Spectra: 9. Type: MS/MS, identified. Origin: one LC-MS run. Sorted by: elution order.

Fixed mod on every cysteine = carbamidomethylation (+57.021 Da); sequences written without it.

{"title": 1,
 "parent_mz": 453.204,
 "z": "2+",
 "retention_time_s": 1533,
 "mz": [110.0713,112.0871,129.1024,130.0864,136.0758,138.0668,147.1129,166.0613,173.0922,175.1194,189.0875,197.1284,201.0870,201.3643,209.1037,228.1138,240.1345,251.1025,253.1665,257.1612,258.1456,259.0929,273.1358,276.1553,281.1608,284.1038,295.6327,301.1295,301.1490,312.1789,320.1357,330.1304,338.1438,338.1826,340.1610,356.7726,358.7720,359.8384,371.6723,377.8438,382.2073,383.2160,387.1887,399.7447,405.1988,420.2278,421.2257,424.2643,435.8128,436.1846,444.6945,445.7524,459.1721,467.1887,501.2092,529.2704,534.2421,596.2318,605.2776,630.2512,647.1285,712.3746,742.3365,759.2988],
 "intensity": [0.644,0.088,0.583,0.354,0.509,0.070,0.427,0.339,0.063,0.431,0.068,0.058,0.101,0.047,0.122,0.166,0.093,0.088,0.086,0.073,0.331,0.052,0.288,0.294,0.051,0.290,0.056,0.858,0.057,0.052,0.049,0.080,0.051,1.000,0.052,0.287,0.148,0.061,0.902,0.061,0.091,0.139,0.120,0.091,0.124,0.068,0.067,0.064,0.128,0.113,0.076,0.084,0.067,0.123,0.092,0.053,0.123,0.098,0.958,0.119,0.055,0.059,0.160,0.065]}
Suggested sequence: YHAEEEK - very strong, 99%
Peak assignments: 110.0713 is H immonium; 129.1024 is y1-H2O+; 130.0864 is y1-NH3+; 136.0758 is Y immonium; 147.1129 is y1+; 173.0922 is internal AE-CO; 201.0870 is internal AE; 209.1037 is internal HA; 258.1456 is y2-H2O+; 259.0929 is internal EE; 273.1358 is a2+; 276.1553 is y2+; 301.1295 is b2+; 320.1357 is internal HAE-H2O; 330.1304 is internal AEE; 338.1438 is internal HAE; 371.6723 is y6++; 387.1887 is y3-H2O+; 405.1988 is y3+; 444.6945 is precursor-NH3++; 459.1721 is internal AEEE; 467.1887 is internal HAEE; 501.2092 is b4+; 534.2421 is y4+; 605.2776 is y5+; 630.2512 is b5+; 742.3365 is y6+; 759.2988 is b6+

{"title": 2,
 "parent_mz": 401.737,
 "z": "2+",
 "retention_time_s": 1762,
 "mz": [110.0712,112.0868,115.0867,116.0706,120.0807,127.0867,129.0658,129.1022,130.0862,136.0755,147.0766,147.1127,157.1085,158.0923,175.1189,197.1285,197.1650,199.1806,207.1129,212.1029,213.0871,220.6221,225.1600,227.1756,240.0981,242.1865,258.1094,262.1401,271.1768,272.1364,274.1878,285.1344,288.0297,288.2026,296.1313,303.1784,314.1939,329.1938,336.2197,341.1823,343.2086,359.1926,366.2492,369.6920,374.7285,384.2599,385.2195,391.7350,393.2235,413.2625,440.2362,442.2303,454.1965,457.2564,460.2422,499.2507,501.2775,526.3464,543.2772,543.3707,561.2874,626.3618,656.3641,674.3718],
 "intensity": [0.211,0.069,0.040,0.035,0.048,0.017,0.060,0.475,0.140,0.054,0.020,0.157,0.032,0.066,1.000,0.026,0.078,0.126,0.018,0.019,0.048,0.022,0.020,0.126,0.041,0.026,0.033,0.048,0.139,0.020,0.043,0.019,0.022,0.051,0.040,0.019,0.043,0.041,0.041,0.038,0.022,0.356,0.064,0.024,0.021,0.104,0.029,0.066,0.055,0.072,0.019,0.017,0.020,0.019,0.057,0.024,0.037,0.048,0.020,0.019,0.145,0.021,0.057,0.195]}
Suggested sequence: KLTTPDK - very strong, 99%
Peak assignments: 129.1022 is y1-H2O+; 130.0862 is y1-NH3+; 147.1127 is y1+; 225.1600 is b2-NH3+; 242.1865 is b2+; 262.1401 is y2+; 341.1823 is y3-H2O+; 359.1926 is y3+; 393.2235 is precursor-NH3++; 442.2303 is y4-H2O+; 460.2422 is y4+; 543.2772 is y5-H2O+; 561.2874 is y5+; 656.3641 is b6+; 674.3718 is y6+

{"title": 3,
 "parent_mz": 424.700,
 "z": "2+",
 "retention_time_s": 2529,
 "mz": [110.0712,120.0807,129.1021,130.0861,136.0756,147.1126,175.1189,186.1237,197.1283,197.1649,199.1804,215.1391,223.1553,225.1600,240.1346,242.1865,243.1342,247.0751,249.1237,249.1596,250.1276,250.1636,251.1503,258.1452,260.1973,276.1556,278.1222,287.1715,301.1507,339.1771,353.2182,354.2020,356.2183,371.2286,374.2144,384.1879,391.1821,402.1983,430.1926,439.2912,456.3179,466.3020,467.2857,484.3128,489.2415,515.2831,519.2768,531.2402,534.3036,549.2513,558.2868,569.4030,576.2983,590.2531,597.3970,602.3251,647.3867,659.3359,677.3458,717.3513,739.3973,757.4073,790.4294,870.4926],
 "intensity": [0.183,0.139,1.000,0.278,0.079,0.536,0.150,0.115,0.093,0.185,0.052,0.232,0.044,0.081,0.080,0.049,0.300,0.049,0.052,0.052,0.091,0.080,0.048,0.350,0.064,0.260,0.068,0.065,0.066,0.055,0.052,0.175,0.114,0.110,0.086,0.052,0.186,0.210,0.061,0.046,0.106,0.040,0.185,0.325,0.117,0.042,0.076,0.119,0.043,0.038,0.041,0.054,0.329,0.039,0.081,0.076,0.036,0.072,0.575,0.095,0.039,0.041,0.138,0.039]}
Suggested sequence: MDIDAAGR - strong, 90%
Peak assignments: 175.1189 is y1+; 247.0751 is b2+; 374.2144 is y4+; 489.2415 is y5+; 602.3251 is y6+; 717.3513 is y7+
Apparently also in the isolation window: KLELITGKDEK/3 at m/z 425.25, with 147.1126 is y1+; 242.1865 is b2+; 276.1556 is y2+; 371.2286 is b3+; 391.1821 is y3+; 484.3128 is b4+; 519.2768 is y4+; 576.2983 is y5+; 597.3970 is b5+; 677.3458 is y6+; 790.4294 is y7+

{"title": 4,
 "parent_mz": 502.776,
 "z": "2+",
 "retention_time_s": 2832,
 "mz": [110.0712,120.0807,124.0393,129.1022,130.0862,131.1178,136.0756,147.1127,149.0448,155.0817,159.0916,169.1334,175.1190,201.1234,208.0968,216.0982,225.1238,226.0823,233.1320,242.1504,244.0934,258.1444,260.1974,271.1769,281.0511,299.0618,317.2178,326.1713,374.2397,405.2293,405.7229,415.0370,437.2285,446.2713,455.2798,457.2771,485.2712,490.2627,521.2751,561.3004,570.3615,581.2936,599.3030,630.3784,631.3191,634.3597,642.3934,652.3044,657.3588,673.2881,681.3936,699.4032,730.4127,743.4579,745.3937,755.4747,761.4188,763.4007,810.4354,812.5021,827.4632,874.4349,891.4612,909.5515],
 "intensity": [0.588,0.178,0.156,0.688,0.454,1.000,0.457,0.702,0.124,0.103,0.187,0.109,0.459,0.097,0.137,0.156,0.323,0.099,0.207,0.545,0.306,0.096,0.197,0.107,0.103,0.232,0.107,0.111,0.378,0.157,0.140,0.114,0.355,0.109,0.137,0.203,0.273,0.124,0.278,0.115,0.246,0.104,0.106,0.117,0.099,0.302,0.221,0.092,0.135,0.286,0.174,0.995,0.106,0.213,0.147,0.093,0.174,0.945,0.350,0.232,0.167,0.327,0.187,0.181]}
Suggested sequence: GIAEM[+15.9949]LLNK - strong, 90%
Peak assignments: 129.1022 is y1-H2O+; 130.0862 is y1-NH3+; 147.1127 is y1+; 242.1504 is b3+; 374.2397 is y3+; 570.3615 is y5-CH4SO+; 634.3597 is y5+; 699.4032 is y6-CH4SO+; 745.3937 is y6-H2O+; 763.4007 is y6+

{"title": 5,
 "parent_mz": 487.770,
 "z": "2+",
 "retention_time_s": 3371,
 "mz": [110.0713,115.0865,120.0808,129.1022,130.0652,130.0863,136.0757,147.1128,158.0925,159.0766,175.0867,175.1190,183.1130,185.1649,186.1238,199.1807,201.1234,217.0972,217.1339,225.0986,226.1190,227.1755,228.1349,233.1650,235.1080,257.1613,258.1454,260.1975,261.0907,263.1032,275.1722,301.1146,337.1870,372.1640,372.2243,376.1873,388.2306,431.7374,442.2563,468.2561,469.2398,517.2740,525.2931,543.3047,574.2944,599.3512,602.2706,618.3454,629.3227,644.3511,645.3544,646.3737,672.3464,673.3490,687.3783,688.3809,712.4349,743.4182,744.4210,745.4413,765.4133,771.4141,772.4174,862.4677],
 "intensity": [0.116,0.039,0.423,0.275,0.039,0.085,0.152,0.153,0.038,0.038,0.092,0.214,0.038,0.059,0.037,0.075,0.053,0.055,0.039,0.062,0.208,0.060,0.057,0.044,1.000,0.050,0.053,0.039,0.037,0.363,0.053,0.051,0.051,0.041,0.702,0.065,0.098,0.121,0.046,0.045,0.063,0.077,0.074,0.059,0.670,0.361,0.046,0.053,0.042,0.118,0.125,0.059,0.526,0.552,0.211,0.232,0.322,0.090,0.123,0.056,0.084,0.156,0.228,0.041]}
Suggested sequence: DFILNPQK - strong, 95%
Peak assignments: 120.0808 is F immonium; 129.1022 is y1-H2O+; 130.0863 is y1-NH3+; 147.1128 is y1+; 235.1080 is a2+; 257.1613 is y2-H2O+; 258.1454 is y2-NH3+; 263.1032 is b2+; 275.1722 is y2+; 372.2243 is y3+; 376.1873 is b3+; 468.2561 is y4-H2O+; 469.2398 is y4-NH3+; 599.3512 is y5+; 712.4349 is y6+
Apparently also in the isolation window: RWVTEVLGENVR/3 at m/z 486.60, with 175.1190 is y1+; 388.2306 is y3+; 442.2563 is b3+; 517.2740 is y4+; 543.3047 is b4+; 574.2944 is y5+; 672.3464 is b5+; 687.3783 is y6+; 771.4141 is b6+

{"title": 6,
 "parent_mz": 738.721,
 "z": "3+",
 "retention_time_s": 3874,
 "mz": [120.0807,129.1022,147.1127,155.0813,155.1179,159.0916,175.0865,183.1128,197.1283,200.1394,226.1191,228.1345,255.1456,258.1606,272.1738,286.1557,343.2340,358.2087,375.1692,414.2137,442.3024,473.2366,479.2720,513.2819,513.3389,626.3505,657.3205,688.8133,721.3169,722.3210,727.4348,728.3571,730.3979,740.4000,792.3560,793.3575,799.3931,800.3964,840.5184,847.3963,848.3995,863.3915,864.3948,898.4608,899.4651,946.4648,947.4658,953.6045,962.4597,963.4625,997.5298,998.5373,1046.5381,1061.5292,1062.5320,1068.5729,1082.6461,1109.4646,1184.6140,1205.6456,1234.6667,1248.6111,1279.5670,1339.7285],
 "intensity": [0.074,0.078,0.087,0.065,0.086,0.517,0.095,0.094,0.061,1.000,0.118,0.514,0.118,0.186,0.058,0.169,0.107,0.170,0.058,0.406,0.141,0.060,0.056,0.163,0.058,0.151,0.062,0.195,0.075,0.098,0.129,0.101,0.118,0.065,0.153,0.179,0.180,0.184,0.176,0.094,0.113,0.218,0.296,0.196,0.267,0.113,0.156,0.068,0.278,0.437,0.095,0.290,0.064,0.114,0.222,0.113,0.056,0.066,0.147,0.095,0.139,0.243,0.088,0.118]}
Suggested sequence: NLM[+15.9949]ATSQIGTLSDFTFKPVK - strong, 90%
Peak assignments: 120.0807 is F immonium; 129.1022 is y1-H2O+; 147.1127 is y1+; 200.1394 is a2+; 228.1345 is b2+; 343.2340 is y3+; 375.1692 is b3+; 1068.5729 is y9+; 1339.7285 is y12+
Apparently also in the isolation window: FTM[+15.9949]ELIDVAPVVK/2 at m/z 739.40, with 442.3024 is y4+; 513.3389 is y5+; 727.4348 is y7+; 840.5184 is y8+; 953.6045 is y9+; 1082.6461 is y10+

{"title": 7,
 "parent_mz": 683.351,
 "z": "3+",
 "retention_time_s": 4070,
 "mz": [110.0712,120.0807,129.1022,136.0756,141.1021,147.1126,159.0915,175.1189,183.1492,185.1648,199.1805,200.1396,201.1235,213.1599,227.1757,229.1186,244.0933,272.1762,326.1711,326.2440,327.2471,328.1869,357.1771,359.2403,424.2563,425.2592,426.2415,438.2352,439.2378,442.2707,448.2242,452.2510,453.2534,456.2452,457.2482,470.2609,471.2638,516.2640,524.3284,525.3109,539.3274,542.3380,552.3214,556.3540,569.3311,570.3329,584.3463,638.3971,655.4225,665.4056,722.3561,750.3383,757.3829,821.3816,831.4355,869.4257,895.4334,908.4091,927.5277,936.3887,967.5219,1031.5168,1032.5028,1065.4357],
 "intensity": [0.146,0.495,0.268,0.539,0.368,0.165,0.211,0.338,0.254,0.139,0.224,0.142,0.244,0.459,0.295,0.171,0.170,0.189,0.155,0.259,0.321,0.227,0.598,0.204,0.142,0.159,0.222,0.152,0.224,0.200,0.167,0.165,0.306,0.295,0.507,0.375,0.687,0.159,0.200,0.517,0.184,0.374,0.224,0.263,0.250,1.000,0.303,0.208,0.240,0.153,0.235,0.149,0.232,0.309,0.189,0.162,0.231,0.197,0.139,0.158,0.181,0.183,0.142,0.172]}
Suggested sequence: VTITCEIISPIAM[+15.9949]EEGLR - strong, 90%
Peak assignments: 175.1189 is y1+; 201.1235 is b2+; 516.2640 is y9++; 750.3383 is y6+; 757.3829 is y7-CH4SO+; 821.3816 is y7+; 967.5219 is y9-CH4SO+; 1031.5168 is y9+

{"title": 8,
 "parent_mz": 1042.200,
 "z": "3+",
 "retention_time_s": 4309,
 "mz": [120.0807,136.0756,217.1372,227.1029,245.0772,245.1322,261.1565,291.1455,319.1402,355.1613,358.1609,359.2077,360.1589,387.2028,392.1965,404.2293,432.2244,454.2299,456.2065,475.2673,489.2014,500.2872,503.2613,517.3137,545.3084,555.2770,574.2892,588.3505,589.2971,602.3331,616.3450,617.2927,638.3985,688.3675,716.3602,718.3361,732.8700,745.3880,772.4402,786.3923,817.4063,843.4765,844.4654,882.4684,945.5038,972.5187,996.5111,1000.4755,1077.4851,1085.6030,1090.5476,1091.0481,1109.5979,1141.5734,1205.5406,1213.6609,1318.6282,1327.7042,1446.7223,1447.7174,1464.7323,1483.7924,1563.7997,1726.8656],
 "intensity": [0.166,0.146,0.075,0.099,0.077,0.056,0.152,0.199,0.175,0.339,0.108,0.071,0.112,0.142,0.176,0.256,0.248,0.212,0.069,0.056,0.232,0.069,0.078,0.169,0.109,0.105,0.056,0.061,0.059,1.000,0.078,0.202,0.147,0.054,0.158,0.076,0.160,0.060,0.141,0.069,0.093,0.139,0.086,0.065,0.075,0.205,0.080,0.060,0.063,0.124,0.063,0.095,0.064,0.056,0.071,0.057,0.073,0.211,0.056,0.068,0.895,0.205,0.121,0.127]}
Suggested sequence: GGGFLLAEVTPEQVYVPEELNEDHLQLK - very strong, 99%
Peak assignments: 120.0807 is F immonium; 136.0756 is Y immonium; 291.1455 is a4+; 319.1402 is b4+; 355.1613 is internal PEQ; 404.2293 is a5+; 432.2244 is b5+; 454.2299 is internal PEQV; 456.2065 is internal TPEQ; 517.3137 is a6+; 545.3084 is b6+; 588.3505 is a7+; 616.3450 is b7+; 617.2927 is internal PEQVY; 638.3985 is y5+; 716.3602 is internal PEQVYV; 732.8700 is y12++; 745.3880 is b8+; 882.4684 is y7+; 945.5038 is b10+; 996.5111 is y8+; 1090.5476 is y18++; 1091.0481 is y18++ isotope; 1109.5979 is y9+; 1446.7223 is y12-H2O+; 1447.7174 is y12-NH3+; 1464.7323 is y12+; 1563.7997 is y13+; 1726.8656 is y14+

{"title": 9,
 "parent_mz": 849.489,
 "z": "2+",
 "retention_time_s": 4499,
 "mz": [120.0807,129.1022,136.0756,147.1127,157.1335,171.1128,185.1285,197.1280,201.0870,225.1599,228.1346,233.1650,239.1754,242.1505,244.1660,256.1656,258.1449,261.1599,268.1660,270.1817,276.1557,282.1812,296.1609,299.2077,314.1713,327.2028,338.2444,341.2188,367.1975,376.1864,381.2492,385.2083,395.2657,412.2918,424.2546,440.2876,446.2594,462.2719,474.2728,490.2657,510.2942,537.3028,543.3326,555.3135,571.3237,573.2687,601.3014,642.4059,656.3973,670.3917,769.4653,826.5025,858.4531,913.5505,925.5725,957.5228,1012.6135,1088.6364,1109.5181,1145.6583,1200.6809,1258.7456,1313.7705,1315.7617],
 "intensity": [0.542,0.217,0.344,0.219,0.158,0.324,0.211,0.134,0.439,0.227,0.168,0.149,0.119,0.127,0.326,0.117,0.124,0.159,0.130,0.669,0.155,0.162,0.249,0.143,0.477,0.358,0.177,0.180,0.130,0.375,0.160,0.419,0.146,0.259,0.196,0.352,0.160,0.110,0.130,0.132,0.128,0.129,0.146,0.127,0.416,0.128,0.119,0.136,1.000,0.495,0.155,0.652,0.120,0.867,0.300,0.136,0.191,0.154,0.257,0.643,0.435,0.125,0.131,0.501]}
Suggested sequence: EAIALGMVPVGGLFVPK - very strong, 99%
Peak assignments: 120.0807 is F immonium; 129.1022 is y1-H2O+; 147.1127 is y1+; 201.0870 is b2+; 228.1346 is internal GGL; 242.1505 is internal ALG; 244.1660 is y2+; 256.1656 is internal AIA; 296.1609 is b3-H2O+; 314.1713 is b3+; 327.2028 is internal VGGL; 367.1975 is b4-H2O+; 385.2083 is b4+; 424.2546 is internal PVGGL; 537.3028 is b6-H2O+; 555.3135 is b6+; 571.3237 is internal PVGGLF; 913.5505 is y9+; 1012.6135 is y10+; 1200.6809 is y12+; 1313.7705 is y13+
Apparently also in the isolation window: IGVIGLGYVGLPLAVEK/2 at m/z 849.51, with 171.1128 is b2+; 270.1817 is b3+; 276.1557 is y2+; 440.2876 is b5+; 446.2594 is y4+; 656.3973 is y6+; 826.5025 is y8+; 925.5725 is y9+; 1088.6364 is y10+; 1145.6583 is y11+; 1258.7456 is y12+; 1315.7617 is y13+

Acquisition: Proteolysis: trypsin. Mass spectrometer Orbitrap Exploris 480, fragmentation HCD.